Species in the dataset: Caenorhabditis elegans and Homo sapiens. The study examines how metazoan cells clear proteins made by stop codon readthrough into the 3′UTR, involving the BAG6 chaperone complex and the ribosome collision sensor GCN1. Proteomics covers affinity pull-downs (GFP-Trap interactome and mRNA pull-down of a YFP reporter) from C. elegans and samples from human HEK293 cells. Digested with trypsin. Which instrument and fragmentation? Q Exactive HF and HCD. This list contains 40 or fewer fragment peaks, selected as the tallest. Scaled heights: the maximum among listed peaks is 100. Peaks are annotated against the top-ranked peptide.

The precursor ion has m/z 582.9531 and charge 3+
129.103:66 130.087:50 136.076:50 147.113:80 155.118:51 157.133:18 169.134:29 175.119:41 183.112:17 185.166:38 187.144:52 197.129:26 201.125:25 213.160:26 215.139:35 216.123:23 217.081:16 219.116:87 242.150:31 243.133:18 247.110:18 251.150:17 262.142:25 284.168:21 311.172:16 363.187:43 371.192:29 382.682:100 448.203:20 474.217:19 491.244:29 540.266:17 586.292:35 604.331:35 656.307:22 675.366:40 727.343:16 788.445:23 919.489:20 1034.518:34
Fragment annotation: 129.103: y1-H2O, 130.087: y1-NH3, 147.113: y1, 183.112: b2-CH4SO, 219.116: a2, 247.110: b2, 262.142: y2, 363.187: y3, 474.217: y4-NH3, 491.244: y4, 586.292: y10 2+, 604.331: y5, 675.366: y6, 788.445: y7, 919.489: y8, 1034.518: y9
Assignment: M[Oxidation]VTDLHDMLALQTDK [secure, 99%]
Modifications: oxidation on M1
Precursor mass error: +2.7 ppm
Matched intensity: 46%
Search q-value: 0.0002
From protein: SH3 domain-containing protein (abi-1, Q10929)
Organism: Caenorhabditis elegans
Observed mass: 1745.837 Da
Residues whose order the peaks leave open: M1-V2, T3-L5